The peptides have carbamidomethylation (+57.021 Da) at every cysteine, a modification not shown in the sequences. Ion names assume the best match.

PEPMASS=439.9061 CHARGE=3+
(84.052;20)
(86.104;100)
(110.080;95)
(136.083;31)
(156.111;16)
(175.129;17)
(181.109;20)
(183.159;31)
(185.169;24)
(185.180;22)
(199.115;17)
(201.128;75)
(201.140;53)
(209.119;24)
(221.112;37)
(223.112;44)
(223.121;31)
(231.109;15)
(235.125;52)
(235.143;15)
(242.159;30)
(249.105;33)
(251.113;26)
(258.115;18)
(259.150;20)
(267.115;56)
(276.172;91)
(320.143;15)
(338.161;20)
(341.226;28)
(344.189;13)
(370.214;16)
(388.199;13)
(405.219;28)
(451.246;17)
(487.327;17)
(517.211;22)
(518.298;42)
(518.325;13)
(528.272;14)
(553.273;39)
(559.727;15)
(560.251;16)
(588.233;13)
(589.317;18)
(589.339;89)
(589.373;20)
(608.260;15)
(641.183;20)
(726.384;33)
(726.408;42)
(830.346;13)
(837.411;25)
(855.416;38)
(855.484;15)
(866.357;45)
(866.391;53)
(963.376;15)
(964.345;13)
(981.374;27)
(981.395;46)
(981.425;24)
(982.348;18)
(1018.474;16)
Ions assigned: 276.172 is y2; 405.219 is y3; 518.298 is y4; 589.339 is y5; 726.384 is y6; 855.416 is y7; 553.273 is y9^2; 837.411 is y7-H2O; 185.169 is a2
Peptide: VLSYEHAIETR (0.99)
Precursor mass error: +18.2 ppm | Intensity explained: 21% | Bonds covered: 7 of 10 | Stretches of unproven order: V1-L2, S3-Y4, T10-R11

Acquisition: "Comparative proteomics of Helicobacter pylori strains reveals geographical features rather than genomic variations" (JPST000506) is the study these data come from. The study profiles the whole proteomes of 7 Helicobacter pylori strains by LC-MS/MS. It searches the data against a non-redundant tryptic peptide database built from 52 sequenced H. pylori genomes, so that strains without a sequenced genome can also be analysed. Strains are clustered by proteome profile and compared with genome-based clustering, and phosphorylation sites are identified. Experimental condition: organism: Helicobacter pylori. Protease: trypsin.